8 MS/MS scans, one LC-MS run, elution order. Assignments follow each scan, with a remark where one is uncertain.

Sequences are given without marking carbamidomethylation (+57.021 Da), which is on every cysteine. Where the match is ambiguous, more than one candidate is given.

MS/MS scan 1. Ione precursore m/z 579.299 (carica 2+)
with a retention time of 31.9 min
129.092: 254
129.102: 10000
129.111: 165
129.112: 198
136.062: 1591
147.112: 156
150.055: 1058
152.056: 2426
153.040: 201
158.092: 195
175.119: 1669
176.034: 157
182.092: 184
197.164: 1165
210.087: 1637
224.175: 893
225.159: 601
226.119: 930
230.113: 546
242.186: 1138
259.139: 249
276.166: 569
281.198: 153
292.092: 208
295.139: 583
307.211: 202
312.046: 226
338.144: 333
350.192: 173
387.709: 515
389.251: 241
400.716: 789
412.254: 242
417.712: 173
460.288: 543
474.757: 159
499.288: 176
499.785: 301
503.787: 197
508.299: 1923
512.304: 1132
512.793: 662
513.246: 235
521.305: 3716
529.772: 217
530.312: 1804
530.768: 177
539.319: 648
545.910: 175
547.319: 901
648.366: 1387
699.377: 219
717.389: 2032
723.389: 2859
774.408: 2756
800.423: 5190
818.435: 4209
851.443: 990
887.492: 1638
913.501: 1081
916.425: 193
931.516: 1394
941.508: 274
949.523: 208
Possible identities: {"KLTS[Phospho]TSAITR": "probable, 95%"}
Fragment ions: {"imm. R": 129.112, "y1-NH3": 158.092, "y1": 175.119, "b2-H2O": 224.175, "b2-NH3": 225.159, "b2": 242.186, "y2-NH3": 259.139, "y2": 276.166, "y3": 389.251, "b4-H3PO4": 412.254, "y4": 460.288, "prec-H3PO4^2+": 530.312, "y5": 547.319, "y6": 648.366, "y7-H3PO4": 717.389, "y8-H3PO4": 818.435, "y9-H3PO4": 931.516}

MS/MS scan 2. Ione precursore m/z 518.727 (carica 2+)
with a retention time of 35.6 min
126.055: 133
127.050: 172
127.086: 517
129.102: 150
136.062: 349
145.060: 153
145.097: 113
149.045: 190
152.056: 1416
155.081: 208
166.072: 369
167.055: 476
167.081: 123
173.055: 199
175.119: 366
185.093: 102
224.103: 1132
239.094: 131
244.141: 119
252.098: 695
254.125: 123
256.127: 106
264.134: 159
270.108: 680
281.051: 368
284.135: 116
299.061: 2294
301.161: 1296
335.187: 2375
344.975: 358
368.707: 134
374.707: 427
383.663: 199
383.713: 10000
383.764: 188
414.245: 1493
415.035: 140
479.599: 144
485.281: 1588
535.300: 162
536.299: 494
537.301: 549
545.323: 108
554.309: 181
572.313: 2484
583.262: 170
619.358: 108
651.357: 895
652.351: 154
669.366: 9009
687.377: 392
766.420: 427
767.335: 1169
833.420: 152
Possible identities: {"DGPPSALGS[Phospho]R": "confident, 99%"}
Fragment ions: {"internal GP-CO": 127.086, "a2": 145.060, "internal GP": 155.081, "internal PS-H2O": 167.081, "b2": 173.055, "y1": 175.119, "internal PS": 185.093, "y2-H3PO4": 244.141, "b3-H2O": 252.098, "internal PSA": 256.127, "b3": 270.108, "y3-H3PO4": 301.161, "y7-H3PO4^2+": 335.187, "y8-H3PO4^2+": 383.713, "y4-H3PO4": 414.245, "y5-H3PO4": 485.281, "y6-H3PO4": 572.313, "y5": 583.262, "y7-H3PO4": 669.366, "y8-H3PO4": 766.420, "y7": 767.335}

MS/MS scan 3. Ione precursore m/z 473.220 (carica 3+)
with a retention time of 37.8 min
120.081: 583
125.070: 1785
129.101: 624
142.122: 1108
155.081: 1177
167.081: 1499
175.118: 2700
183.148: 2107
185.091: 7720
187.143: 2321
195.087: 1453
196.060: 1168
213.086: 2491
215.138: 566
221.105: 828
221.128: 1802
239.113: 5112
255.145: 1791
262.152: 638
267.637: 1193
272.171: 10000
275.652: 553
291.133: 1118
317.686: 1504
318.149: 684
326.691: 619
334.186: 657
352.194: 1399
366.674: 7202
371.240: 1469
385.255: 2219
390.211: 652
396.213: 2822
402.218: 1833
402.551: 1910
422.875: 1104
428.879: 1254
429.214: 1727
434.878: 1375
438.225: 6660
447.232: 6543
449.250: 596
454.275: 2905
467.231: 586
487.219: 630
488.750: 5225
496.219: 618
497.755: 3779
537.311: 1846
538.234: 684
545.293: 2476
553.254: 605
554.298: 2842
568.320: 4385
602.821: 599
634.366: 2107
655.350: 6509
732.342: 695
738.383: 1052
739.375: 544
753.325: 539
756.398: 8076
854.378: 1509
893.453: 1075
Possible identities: {"DPLTHTSNS[Phospho]LPR": "confident, 99%"}
Fragment ions: {"y1": 175.118, "a2": 185.091, "internal LT-CO": 187.143, "b2": 213.086, "internal LT": 215.138, "internal TH": 239.113, "y2-NH3": 255.145, "y2": 272.171, "internal LTH-H2O": 334.186, "internal LTH": 352.194, "y3": 385.255, "y11^3+": 434.878, "y8-H3PO4^2+": 447.232, "internal PLTH": 449.250, "y4-H3PO4": 454.275, "y8-H2O^2+": 487.219, "y8^2+": 496.219, "y9-H3PO4^2+": 497.755, "y9-NH3^2+": 538.234, "y10-H3PO4^2+": 554.298, "y5-H3PO4": 568.320, "y11-H3PO4^2+": 602.821, "y6-H3PO4": 655.350, "y6": 753.325, "y7-H3PO4": 756.398, "y7": 854.378, "y8-H3PO4": 893.453}

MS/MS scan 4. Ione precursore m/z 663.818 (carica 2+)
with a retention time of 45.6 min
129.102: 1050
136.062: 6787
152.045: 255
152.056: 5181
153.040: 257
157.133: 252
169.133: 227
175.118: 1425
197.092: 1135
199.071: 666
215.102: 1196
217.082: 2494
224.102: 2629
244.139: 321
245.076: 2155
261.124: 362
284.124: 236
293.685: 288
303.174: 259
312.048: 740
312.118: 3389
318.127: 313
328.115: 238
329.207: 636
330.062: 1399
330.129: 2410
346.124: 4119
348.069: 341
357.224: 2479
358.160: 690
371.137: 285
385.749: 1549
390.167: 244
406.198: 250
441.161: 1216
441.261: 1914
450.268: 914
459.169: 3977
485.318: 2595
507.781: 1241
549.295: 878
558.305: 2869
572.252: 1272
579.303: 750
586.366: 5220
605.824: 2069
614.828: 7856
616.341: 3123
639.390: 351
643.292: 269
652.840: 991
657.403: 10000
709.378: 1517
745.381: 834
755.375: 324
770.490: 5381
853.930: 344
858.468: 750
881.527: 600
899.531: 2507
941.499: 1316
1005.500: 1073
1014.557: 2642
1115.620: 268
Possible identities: {"[Acetyl]-ATDELATKLS[Phospho]R": "confident, 99%"}
Fragment ions: {"y1": 175.118, "b2-H2O": 197.092, "internal TD-H2O": 199.071, "b2": 215.102, "internal TD": 217.082, "y2-H3PO4": 244.139, "internal DE": 245.076, "y5-H3PO4^2+": 293.685, "b3-H2O": 312.118, "internal TDE-H2O": 328.115, "y6-H3PO4^2+": 329.207, "b3": 330.129, "internal TDE": 346.124, "y3-H3PO4": 357.224, "internal DEL": 358.160, "y7-H3PO4^2+": 385.749, "b4-H2O": 441.161, "y8-H3PO4^2+": 450.268, "b4": 459.169, "y4-H3PO4": 485.318, "y9-H3PO4^2+": 507.781, "y10-H3PO4^2+": 558.305, "b5": 572.252, "y5-H3PO4": 586.366, "prec-H3PO4^2+": 614.828, "b6": 643.292, "y6-H3PO4": 657.403, "y6": 755.375, "y7-H3PO4": 770.490, "y8-H3PO4": 899.531, "y9-H3PO4": 1014.557}

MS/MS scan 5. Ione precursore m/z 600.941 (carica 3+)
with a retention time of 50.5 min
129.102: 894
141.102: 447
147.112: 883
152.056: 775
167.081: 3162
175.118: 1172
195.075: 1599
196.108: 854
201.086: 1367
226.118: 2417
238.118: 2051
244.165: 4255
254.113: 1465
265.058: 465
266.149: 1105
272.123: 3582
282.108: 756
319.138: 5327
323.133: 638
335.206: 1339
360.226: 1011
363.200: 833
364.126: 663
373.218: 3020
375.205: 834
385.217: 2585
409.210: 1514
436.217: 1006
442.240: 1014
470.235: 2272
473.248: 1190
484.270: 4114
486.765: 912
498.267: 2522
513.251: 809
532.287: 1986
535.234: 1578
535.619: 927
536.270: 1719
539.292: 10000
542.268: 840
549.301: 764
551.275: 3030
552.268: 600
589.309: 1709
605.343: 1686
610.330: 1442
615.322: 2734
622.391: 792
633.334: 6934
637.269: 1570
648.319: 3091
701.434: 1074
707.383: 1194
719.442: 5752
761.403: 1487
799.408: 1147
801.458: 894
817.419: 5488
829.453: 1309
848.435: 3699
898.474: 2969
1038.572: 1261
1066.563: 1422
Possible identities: {"RIDFTPVS[Phospho]PAPS[Phospho]PTR": "confident, 98%"}
Fragment ions: {"y1": 175.118, "internal PAP": 266.149, "y5^2+": 319.138, "internal PVS[Phospho]": 364.126, "y3": 373.218, "b3": 385.217, "y4-H3PO4": 442.240, "b9-H3PO4^2+": 498.267, "b4": 532.287, "y5-H3PO4": 539.292, "a5": 605.343, "y6-H3PO4": 610.330, "b5-H2O": 615.322, "b5": 633.334, "y5": 637.269, "y7-H3PO4": 707.383, "a7": 801.458, "b7": 829.453, "b8-H3PO4": 898.474, "b10-H3PO4": 1066.563}

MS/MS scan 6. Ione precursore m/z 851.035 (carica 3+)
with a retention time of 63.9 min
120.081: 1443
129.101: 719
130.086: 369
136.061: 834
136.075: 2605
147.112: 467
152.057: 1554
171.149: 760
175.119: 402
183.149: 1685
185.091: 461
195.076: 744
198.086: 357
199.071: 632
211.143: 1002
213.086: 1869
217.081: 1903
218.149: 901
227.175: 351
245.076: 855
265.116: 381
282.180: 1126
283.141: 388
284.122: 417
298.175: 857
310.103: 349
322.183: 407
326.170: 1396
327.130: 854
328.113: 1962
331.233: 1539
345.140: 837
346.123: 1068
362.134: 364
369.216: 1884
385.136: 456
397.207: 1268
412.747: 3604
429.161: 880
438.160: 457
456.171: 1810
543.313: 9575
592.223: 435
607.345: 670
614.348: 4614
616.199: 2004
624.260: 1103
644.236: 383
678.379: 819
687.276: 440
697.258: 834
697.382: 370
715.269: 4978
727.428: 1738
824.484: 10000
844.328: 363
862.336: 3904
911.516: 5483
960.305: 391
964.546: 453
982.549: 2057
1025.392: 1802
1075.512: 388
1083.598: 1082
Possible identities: {"AGS[Phospho]EECVFYTDETASPLAPDLAK": "confident, 98%"}
Fragment ions: {"imm. F": 120.081, "y1-H2O": 129.101, "y1-NH3": 130.086, "imm. Y": 136.075, "y1": 147.112, "internal PL-CO": 183.149, "internal SP": 185.091, "b3-H3PO4": 198.086, "internal TD-H2O": 199.071, "internal PL": 211.143, "internal PD": 213.086, "internal TD": 217.081, "y2": 218.149, "internal DE": 245.076, "internal YT": 265.116, "internal PLA": 282.180, "internal APD": 284.122, "internal SPL": 298.175, "internal PDL": 326.170, "b4-H3PO4": 327.130, "internal TDE-H2O": 328.113, "y3": 331.233, "internal TDE": 346.123, "internal LAPD": 397.207, "y8^2+": 412.747, "b5-H3PO4": 456.171, "y5": 543.313, "internal PLAPDL": 607.345, "y6": 614.348, "b6-H3PO4": 616.199, "b7-H3PO4": 715.269, "y7": 727.428, "y8": 824.484, "b8-H3PO4": 862.336, "y9": 911.516, "b8": 960.305, "y10-H2O": 964.546, "y10": 982.549, "b9-H3PO4": 1025.392, "y11": 1083.598}

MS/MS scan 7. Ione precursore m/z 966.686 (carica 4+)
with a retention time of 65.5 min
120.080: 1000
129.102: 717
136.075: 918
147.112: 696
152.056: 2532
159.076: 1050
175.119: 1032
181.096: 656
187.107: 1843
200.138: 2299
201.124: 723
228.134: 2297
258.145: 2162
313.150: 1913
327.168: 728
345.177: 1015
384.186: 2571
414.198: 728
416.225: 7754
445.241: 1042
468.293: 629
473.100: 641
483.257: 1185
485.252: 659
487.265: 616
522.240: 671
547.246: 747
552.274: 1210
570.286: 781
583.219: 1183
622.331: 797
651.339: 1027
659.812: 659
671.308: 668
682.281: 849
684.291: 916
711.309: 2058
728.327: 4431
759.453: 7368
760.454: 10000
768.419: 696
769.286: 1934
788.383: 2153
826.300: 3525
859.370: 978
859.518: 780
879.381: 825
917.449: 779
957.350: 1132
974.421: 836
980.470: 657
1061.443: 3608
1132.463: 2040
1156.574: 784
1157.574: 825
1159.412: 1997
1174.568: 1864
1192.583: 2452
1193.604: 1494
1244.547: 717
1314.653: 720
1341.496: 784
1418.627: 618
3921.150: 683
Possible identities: {"SAVSPSTFNTSIPTNAVSVVSSVDSAQASDMGGES[Phospho]PGSR": "probable, 90%"}
Fragment ions: {"imm. F": 120.080, "b2": 159.076, "y1": 175.119, "internal VS": 187.107, "internal SI": 201.124, "b3": 258.145, "internal PTN": 313.150, "b4-H2O": 327.168, "b4": 345.177, "internal PTNA": 384.186, "y4": 416.225, "internal PTNAV": 483.257, "internal PTNAVS": 570.286, "y5": 583.219, "y7-H3PO4": 671.308, "y8-H3PO4": 728.327, "y7": 769.286, "y9-H3PO4": 859.370, "y9": 957.350, "y12-H3PO4": 1132.463, "y11": 1159.412, "b12-H2O": 1174.568, "b12": 1192.583}

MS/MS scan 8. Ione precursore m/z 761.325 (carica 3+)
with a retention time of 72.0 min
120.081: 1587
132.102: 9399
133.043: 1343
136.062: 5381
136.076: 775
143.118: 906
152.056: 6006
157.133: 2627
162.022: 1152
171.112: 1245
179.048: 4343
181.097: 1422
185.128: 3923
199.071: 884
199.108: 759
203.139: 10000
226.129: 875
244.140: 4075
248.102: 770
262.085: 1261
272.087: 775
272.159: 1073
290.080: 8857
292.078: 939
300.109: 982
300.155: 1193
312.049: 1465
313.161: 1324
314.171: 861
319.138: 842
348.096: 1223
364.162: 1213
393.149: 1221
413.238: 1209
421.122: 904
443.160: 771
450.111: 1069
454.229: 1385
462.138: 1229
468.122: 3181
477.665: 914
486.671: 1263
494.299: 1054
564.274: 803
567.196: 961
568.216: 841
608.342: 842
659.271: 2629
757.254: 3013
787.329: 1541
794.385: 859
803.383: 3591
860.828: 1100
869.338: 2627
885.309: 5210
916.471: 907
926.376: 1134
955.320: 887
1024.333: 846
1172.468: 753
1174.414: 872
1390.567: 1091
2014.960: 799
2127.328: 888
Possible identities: {"RSS[Phospho]SSGDQSSDSLNS[Phospho]PTLLAL": "unlikely, 35%", "RSSSS[Phospho]GDQSSDSLNS[Phospho]PTLLAL": "unlikely, 10%", "RSSS[Phospho]SGDQSSDSLNS[Phospho]PTLLAL": "unlikely, 10%", "RS[Phospho]SSSGDQSSDSLNS[Phospho]PTLLAL": "unlikely, 10%"}
Fragment ions (first sequence): {"y1": 132.102, "y2-H2O": 185.128, "y2": 203.139, "b2-H2O": 226.129, "b2": 244.140, "b3-H3PO4": 313.161, "b8^2+": 443.160, "b9-H2O^2+": 477.665, "b9^2+": 486.671, "b5-H2O": 567.196, "b7-H3PO4": 659.271, "b7": 757.254, "b8-H3PO4": 787.329, "b8": 885.309, "b9-NH3": 955.320, "b11": 1174.414, "b14-H3PO4": 1390.567}

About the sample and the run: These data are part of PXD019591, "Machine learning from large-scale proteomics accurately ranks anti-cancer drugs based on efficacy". Sample from Homo sapiens. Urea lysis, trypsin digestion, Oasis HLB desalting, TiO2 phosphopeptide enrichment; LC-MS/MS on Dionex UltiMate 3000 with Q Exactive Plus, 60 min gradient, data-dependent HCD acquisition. Conditions of this sample: material: cancer cell line. The protein sample was treated with trypsin for digestion. Instrument and fragmentation method: Q Exactive Plus, HCD.